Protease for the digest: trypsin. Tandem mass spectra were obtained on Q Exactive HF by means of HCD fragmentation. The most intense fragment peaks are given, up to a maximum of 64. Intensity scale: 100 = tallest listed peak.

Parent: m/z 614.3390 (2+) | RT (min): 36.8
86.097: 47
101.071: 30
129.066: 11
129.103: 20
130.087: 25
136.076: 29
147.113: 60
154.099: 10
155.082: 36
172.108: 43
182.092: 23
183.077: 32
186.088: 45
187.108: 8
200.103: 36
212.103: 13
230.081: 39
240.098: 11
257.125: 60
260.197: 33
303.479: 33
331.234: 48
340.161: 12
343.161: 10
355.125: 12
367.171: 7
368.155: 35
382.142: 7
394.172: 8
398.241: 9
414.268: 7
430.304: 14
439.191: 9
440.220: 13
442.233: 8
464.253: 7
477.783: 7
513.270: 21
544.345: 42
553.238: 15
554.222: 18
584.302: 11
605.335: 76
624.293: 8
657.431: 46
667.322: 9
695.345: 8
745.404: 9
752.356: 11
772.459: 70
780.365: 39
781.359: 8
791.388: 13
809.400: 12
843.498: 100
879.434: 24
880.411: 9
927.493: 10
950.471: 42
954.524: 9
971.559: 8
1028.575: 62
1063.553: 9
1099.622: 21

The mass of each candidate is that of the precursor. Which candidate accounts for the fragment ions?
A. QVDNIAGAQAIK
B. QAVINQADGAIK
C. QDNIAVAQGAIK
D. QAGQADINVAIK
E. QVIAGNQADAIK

Selected: D, QAGQADINVAIK.

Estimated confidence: near certain, 99%
Annotation: 86.097 immonium L/I; 101.071 a1; 129.066 internal AG; 129.103 y1-H2O; 130.087 y1-NH3; 147.113 y1; 172.108 a2; 182.092 b2-H2O; 183.077 b2-NH3; 186.088 internal GQ; 200.103 b2; 240.098 b3-NH3; 257.125 b3; 260.197 y2; 331.234 y3; 343.161 internal DIN; 367.171 b4-H2O; 368.155 b4-NH3; 398.241 internal INVA; 430.304 y4; 439.191 b5-NH3; 442.233 internal DINV; 544.345 y5; 553.238 b6-H2O; 554.222 b6-NH3; 605.335 p-H2O(2+); 657.431 y6; 772.459 y7; 780.365 b8-H2O; 843.498 y8; 879.434 b9-H2O; 880.411 b9-NH3; 950.471 b10-H2O; 954.524 y9-NH3; 971.559 y9; 1028.575 y10; 1063.553 b11-H2O; 1099.622 y11